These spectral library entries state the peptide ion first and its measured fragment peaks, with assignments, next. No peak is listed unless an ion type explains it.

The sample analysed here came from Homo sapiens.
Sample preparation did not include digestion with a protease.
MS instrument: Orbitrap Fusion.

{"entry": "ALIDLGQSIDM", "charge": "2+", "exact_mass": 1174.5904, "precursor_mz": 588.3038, "Mz": [86.097, 104.053, 150.058, 157.134, 173.129, 185.129, 201.124, 229.119, 265.086, 286.141, 298.214, 342.203, 386.205, 413.241, 414.200, 465.204, 498.332, 526.326, 583.346, 593.263, 650.284, 711.407, 763.368, 780.429, 798.437, 878.392, 893.512, 911.522, 1026.550], "int": [50, 15, 57, 30, 11, 29, 16, 23, 100, 9, 11, 9, 8, 54, 8, 20, 13, 36, 8, 7, 49, 32, 23, 12, 28, 20, 47, 50, 79], "ann": ["immonium L/I", "immonium M", "y1", "a2", "SI-CO internal", "b2", "SI internal", "ID internal", "y2", "DLG internal", "b3", "LID internal", "LGQS internal", "b4", "DLGQ internal", "y4", "a5", "b5", "b6", "y5", "y6", "b7", "y7", "b8-H2O", "b8", "y8", "b9-H2O", "b9", "b10"]}
Est. probability: 0.99

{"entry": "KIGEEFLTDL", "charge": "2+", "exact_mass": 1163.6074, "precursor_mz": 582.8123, "Mz": [84.080, 86.096, 120.081, 132.102, 187.071, 217.082, 247.129, 316.114, 348.177, 428.251, 463.182, 557.293, 676.365, 704.361, 789.449, 817.445, 900.482, 918.492, 1015.511, 1033.519, 1164.617], "int": [4, 13, 4, 10, 2, 6, 15, 2, 6, 2, 2, 4, 2, 15, 4, 24, 3, 28, 5, 47, 100], "ann": ["immonium K-NH3", "immonium L/I", "immonium F", "y1", "GE internal", "TD internal", "y2", "GEE internal", "y3", "b4", "GEEF internal", "b5", "a6", "b6", "a7", "b7", "b8-H2O", "b8", "b9-H2O", "b9", "parent"]}
Est. probability: 0.99

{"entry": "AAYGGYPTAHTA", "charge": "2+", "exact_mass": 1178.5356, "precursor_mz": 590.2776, "Mz": [110.071, 115.086, 136.075, 221.092, 239.114, 278.113, 306.143, 310.151, 328.162, 420.188, 579.286, 583.250, 597.299, 760.358, 817.385, 856.393, 874.406, 1037.467, 1179.546], "int": [5, 3, 29, 4, 2, 2, 3, 4, 5, 3, 6, 4, 30, 5, 8, 4, 27, 33, 100], "ann": ["immonium H", "a2", "immonium Y", "YG internal", "HT internal", "YGG internal", "b3", "y3-H2O", "y3", "b5", "y6-H2O", "b6", "y6", "y7", "y8", "y9-H2O", "y9", "y10", "parent"]}
Est. probability: 0.99